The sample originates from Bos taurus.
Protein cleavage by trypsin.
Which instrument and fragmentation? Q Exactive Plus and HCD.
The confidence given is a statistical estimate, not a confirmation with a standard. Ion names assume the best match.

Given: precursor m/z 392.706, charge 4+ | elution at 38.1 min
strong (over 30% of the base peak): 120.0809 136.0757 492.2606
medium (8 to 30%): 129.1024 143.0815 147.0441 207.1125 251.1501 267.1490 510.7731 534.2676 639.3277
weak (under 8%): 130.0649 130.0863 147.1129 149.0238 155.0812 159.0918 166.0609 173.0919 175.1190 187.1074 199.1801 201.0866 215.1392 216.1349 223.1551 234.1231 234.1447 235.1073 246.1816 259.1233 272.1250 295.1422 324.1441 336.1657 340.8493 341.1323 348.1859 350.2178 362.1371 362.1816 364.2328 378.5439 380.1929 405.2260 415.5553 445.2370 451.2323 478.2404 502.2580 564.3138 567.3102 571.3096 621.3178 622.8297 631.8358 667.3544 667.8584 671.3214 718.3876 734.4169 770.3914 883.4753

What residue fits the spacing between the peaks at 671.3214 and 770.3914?
With a residue mass of 99.0684, valine (V) matches the gap of 99.0700.

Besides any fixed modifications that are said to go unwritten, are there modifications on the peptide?
No, none.

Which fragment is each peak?
| m/z | ion |
|---|---|
| 129.1024 | y1-H2O |
| 130.0863 | y1-NH3 |
| 136.0757 | Y immonium |
| 143.0815 | internal-AA |
| 147.1129 | y1 |
| 159.0918 | W immonium |
| 173.0919 | internal-AE-CO |
| 201.0866 | internal-AE |
| 207.1125 | a2 |
| 216.1349 | y2-H2O |
| 223.1551 | internal-LH-CO |
| 234.1447 | y2 |
| 235.1073 | b2 |
| 251.1501 | internal-LH |
| 259.1233 | y4-NH3(2+) |
| 272.1250 | internal-AAE |
| 324.1441 | internal-HW |
| 336.1657 | y5(2+) |
| 340.8493 | y8(3+) |
| 348.1859 | y3 |
| 350.2178 | internal-HLV |
| 362.1816 | internal-ELH-H2O |
| 364.2328 | internal-LHL |
| 378.5439 | y9(3+) |
| 380.1929 | internal-ELH |
| 445.2370 | y11(3+) |
| 502.2580 | y8-NH3(2+) |
| 510.7731 | y8(2+) |
| 534.2676 | y4 |
| 567.3102 | y9(2+) |
| 622.8297 | y10-H2O(2+) |
| 631.8358 | y10(2+) |
| 667.3544 | y11(2+) |
| 667.8584 | y11(2+) iso1 |
| 671.3214 | y5 |
| 770.3914 | y6 |
| 883.4753 | y7 |

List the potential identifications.
YAAELHLVHWNSK, probability 99%

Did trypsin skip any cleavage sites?
No site was missed.

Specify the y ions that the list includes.
y1, y2, y3, y4, y5, y6, y7, y8, y9, y10 and y11.

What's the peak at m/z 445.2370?
Identity of m/z 445.2370: y11(3+) - the last 11 residues (AELHLVHWNSK), charge 3+.